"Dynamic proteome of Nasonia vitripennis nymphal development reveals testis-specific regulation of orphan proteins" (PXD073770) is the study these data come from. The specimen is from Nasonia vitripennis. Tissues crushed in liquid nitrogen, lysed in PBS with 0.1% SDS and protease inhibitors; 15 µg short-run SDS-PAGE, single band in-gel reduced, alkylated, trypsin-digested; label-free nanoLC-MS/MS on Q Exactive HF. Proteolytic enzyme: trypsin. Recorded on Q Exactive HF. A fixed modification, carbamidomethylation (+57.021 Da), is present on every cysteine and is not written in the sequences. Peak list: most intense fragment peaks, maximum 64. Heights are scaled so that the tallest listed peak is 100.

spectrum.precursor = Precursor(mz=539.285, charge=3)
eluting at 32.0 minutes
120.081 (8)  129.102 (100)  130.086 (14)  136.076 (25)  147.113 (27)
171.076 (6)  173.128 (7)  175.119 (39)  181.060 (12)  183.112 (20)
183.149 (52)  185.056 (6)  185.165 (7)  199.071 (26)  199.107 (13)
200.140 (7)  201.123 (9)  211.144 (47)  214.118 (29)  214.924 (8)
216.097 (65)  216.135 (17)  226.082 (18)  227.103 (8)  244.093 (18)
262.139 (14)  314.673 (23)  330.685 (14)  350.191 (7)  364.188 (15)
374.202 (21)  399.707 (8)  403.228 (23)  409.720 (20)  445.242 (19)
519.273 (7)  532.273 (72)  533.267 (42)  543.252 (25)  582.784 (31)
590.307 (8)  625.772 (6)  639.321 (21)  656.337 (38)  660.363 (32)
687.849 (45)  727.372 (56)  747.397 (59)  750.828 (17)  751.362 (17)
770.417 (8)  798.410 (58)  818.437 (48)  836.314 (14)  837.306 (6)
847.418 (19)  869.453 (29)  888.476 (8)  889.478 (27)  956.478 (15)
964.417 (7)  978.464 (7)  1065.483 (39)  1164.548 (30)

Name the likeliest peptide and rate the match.
AARDELAAASKEVER
Confidence: 99%
Could also be: none close

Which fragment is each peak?
175.119 y1 | 403.228 y3 | 532.273 y4 | 660.363 y5 | 330.685 y5++ | 747.397 y6 | 374.202 y6++ | 818.437 y7 | 409.720 y7++ | 889.478 y8 | 445.242 y8++ | 543.252 b5 | 656.337 b6 | 727.372 b7 | 364.188 b7++ | 798.410 b8 | 399.707 b8++ | 869.453 b9 | 956.478 b10 | 639.321 b6-NH3 | 770.417 a8 | 214.118 internal AAA | 216.135 internal SK

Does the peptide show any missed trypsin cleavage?
The count is 2, after R3 and K11.

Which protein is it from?
Myosin heavy chain, non-muscle (A0A7M7PWB7), residues 1677 to 1691; it is shared, with other genes numbering 3.

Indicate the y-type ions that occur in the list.
y1, y3, y4, y5, y6, y7 and y8.

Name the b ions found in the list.
b5, b6, b7, b8, b9 and b10.